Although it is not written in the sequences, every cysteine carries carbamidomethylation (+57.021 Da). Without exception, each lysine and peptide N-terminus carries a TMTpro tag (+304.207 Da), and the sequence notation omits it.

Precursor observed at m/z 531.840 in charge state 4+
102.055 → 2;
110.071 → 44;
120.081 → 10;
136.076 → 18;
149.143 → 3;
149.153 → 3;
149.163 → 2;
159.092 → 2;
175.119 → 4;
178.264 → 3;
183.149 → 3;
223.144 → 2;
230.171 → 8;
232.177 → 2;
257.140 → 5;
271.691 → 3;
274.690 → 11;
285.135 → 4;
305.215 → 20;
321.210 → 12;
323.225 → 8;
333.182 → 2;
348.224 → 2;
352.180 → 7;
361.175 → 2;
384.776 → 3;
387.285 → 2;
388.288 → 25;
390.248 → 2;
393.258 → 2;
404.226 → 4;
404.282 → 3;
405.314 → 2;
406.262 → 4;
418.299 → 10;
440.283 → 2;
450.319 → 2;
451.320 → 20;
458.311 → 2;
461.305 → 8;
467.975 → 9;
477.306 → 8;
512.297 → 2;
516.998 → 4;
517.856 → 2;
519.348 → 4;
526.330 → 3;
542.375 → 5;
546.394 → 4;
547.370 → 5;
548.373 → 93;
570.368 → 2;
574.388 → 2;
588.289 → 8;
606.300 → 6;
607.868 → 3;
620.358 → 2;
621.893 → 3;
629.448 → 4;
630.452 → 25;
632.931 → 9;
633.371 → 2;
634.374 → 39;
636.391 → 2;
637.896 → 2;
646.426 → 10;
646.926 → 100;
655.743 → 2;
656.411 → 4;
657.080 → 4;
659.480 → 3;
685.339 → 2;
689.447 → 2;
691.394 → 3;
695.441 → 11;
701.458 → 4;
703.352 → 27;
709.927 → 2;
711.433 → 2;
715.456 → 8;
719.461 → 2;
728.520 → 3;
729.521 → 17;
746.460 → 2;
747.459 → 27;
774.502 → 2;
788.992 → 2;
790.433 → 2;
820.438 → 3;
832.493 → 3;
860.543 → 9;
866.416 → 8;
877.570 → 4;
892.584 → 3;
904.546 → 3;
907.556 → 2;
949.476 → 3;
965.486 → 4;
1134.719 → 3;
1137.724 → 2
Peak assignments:
  451.32 y1 +K
  548.37 y2 +P
  274.69 y2++
  695.44 y3 +F
  348.22 y3++
  832.49 y4 +H
  689.45 y6++ +LK
  406.26 b1 +T
  519.35 b2 +L
  634.37 b3 +D
  747.46 b4 +I
  860.54 b5 +L
  646.93 b6++ +K
  715.46 b7++ +H
  477.31 b7+++
  788.99 b8++ +F
  526.33 b8+++
  719.46 a4
  257.14 HF-CO internal
  285.14 HF internal
  542.38 KH-CO internal
  546.39 LK internal
  570.37 KH internal
  659.48 ILK internal
  774.50 DILK internal
  110.07 imm. H
  120.08 imm. F
  305.22 tag ion
Sequence: TLDILKHFPK
Estimated confidence: 99%
Formula: C82[13C]21H169N17[15N]6O23
Bonds covered: 9 of 9
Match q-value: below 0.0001
Protein: NADH dehydrogenase [ubiquinone] 1 alpha subcomplex subunit 5 (Ndufa5, Q9CPP6)
Location: 31-40
Protein's organism: Mus musculus
Residues the ladder does not order: none

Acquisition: Derived from Mus musculus. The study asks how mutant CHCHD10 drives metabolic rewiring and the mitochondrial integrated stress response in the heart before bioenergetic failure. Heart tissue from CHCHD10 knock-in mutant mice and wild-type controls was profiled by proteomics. Sample details: material: heart. Proteolysis was carried out with trypsin. Run on Orbitrap Fusion Lumos, fragmented with HCD.